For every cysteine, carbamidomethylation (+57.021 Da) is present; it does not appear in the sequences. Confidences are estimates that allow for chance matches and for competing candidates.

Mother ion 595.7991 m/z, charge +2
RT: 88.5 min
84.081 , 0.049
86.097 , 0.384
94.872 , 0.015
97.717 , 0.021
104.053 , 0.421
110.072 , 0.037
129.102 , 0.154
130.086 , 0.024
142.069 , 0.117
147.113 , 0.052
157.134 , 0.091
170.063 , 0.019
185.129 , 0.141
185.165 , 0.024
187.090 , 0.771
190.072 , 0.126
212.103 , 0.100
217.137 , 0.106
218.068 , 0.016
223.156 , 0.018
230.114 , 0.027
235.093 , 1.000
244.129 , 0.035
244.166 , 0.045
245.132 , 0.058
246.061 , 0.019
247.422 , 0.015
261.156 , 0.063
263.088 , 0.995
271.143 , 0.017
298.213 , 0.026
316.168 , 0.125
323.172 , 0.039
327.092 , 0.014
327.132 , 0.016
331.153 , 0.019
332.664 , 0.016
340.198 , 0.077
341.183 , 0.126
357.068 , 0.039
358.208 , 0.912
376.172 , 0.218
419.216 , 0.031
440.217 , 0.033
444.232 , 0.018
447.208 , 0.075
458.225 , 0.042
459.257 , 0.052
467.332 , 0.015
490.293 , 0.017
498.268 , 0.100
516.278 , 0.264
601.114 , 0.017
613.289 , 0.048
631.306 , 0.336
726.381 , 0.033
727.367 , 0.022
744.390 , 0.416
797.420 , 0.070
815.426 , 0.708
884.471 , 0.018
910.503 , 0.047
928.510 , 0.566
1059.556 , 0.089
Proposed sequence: MMIALDGTPNK
Match confidence: 99%
Mods: none
Theoretical neutral mass: 1189.5835 Da
Matched intensity: 83%
Backbone bonds with an ion: 10 of 10
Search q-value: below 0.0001
Precursor neutral mass: 1189.584 Da
Order taken from the database: none
Explained peaks:
84.081 , 0.049 = Imm-K-17
86.097 , 0.384 = Imm-L/I
94.872 , 0.015 = unknown
97.717 , 0.021 = unknown
104.053 , 0.421 = Imm-M
110.072 , 0.037 = unknown
129.102 , 0.154 = y1-18
130.086 , 0.024 = y1-17
142.069 , 0.117 = unknown
147.113 , 0.052 = y1
157.134 , 0.091 = internal-IA-28
170.063 , 0.019 = unknown
185.129 , 0.141 = internal-IA
185.165 , 0.024 = unknown
187.090 , 0.771 = unknown
190.072 , 0.126 = unknown
212.103 , 0.100 = internal-PN
217.137 , 0.106 = internal-MI-28
218.068 , 0.016 = unknown
223.156 , 0.018 = unknown
230.114 , 0.027 = unknown
235.093 , 1.000 = a2
244.129 , 0.035 = y2-17
244.166 , 0.045 = unknown
245.132 , 0.058 = internal-MI
246.061 , 0.019 = unknown
247.422 , 0.015 = unknown
261.156 , 0.063 = y2
263.088 , 0.995 = b2
271.143 , 0.017 = unknown
298.213 , 0.026 = internal-IAL
316.168 , 0.125 = internal-MIA
323.172 , 0.039 = unknown
327.092 , 0.014 = unknown
327.132 , 0.016 = unknown
331.153 , 0.019 = unknown
332.664 , 0.016 = unknown
340.198 , 0.077 = y3-18
341.183 , 0.126 = y3-17
357.068 , 0.039 = unknown
358.208 , 0.912 = y3
376.172 , 0.218 = b3
419.216 , 0.031 = a4
440.217 , 0.033 = unknown
444.232 , 0.018 = unknown
447.208 , 0.075 = b4
458.225 , 0.042 = unknown
459.257 , 0.052 = y4
467.332 , 0.015 = unknown
490.293 , 0.017 = unknown
498.268 , 0.100 = y5-18
516.278 , 0.264 = y5
601.114 , 0.017 = unknown
613.289 , 0.048 = y6-18
631.306 , 0.336 = y6
726.381 , 0.033 = y7-18
727.367 , 0.022 = y7-17
744.390 , 0.416 = y7
797.420 , 0.070 = y8-18
815.426 , 0.708 = y8
884.471 , 0.018 = unknown
910.503 , 0.047 = y9-18
928.510 , 0.566 = y9
1059.556 , 0.089 = y10

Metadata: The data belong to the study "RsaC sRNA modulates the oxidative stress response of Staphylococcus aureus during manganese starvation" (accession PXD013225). The material is from Staphylococcus aureus. Sample details: material: cytoplasmic proteins; method: label-free nanoLC-MS/MS. The proteins underwent trypsin digestion.